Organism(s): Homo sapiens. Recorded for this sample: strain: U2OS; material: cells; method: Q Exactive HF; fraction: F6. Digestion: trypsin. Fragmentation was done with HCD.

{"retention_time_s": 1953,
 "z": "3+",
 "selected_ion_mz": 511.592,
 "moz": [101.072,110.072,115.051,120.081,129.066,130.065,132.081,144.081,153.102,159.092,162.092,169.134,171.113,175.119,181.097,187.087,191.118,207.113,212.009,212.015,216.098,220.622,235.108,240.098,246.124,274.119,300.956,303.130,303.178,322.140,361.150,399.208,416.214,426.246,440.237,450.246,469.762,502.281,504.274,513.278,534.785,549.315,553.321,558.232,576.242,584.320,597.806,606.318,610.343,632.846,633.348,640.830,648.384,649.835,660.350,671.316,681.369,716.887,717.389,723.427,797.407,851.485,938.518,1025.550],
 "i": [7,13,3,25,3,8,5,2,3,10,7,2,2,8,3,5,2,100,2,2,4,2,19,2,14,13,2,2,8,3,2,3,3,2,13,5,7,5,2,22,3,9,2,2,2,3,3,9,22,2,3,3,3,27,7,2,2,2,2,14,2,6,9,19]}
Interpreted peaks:
- a2, 207.113
- y11++, 649.835
- F immonium, 120.081
- y9++, 513.278
- y5, 610.343
- y9, 1025.550
- b2, 235.108
- internal SW-CO, 246.124
- y6, 723.427
- H immonium, 110.072
- y3, 440.237
- internal SW, 274.119
- W immonium, 159.092
- y8, 938.518
- y10++, 606.318
- y1, 175.119
- y2, 303.178
- y8++, 469.762
- Q immonium, 101.072
- y7, 851.485
- internal SQ, 216.098
- b3, 322.140
- y10-NH3++, 597.806
- internal SSQL, 416.214
- y11-H2O++, 640.830
- internal SWS, 361.150
- internal SSQ, 303.130
- b12-NH3++, 671.316
- y7++, 426.246
- y3++, 220.622
- y9-H2O++, 504.274
- internal VA, 171.113
Leading candidate: SFSWSSQLVAHQR, probability 99%
Elemental formula: C68H101N21O20; Calculated monoisotopic mass: 1531.7532 Da; Cleavages seen: 10 of 12; Source protein: Zinc finger protein 180 (ZNF180, Q9UJW8)